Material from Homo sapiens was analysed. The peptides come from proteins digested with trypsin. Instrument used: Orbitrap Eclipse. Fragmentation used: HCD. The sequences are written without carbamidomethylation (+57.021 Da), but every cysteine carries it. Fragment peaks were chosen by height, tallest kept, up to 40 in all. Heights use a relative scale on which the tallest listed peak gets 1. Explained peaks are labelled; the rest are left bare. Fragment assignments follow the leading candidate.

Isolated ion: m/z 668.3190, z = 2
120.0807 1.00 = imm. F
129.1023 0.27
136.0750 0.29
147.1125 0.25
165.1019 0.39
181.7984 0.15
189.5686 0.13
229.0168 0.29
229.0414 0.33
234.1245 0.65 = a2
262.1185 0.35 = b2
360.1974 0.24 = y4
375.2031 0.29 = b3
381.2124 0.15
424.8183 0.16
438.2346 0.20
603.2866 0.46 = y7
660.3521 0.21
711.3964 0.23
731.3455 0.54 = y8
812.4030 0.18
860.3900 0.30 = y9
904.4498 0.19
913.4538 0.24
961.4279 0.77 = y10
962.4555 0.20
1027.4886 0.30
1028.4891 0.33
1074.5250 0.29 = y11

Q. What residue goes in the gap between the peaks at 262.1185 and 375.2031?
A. A gap of 113.0846 fits leucine or isoleucine (L/I), residue mass 113.0841.

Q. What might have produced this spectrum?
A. NFLTEQGADGAGR
Match confidence: 0.99